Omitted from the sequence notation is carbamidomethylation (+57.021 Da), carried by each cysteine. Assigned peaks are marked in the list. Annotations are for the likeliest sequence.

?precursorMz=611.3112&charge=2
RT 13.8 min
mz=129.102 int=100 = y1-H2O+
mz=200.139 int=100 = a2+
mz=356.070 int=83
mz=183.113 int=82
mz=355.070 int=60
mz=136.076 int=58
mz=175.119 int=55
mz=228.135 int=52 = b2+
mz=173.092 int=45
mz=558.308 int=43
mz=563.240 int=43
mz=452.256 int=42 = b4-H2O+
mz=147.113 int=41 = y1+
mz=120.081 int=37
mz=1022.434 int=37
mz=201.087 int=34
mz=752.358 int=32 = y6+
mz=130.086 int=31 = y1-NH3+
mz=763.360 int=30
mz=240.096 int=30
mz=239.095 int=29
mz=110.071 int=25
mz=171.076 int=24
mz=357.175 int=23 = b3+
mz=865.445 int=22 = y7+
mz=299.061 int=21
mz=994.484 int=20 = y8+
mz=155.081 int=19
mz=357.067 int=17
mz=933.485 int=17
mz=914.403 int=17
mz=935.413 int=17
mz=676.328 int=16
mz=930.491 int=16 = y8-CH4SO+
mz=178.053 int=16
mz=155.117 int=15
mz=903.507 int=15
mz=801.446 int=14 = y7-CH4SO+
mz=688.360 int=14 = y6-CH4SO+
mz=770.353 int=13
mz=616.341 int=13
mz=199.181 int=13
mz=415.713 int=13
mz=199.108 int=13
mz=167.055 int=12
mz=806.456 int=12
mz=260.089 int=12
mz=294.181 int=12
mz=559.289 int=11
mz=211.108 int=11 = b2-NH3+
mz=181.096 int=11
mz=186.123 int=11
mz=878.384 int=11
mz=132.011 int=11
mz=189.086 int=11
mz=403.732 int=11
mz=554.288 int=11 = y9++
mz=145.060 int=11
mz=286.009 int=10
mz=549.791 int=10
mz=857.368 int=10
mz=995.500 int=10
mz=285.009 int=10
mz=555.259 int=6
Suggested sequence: NLELSQDM[Oxidation]KK
P(correct): 0.99
Alternative assignments: nothing close
PTMs: oxidation on M8
Formula: C50H88N14O19S
Calculated mass: 1220.6071 Da
From protein: Protein phosphatase 1 regulatory subunit 21 (PPP1R21, Q6ZMI0)
Stretches of unproven order: S5-K9

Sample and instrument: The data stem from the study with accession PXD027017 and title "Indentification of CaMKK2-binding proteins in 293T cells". The sample was prepared from Homo sapiens. Sample conditions: strain: HEK293T; material: cells; genotype: Flag empty vector; treatment: pull-down control (Flag empty vector); extract: anti-Flag immunoprecipitate. Enzyme: trypsin. Which instrument and fragmentation? Q Exactive and HCD.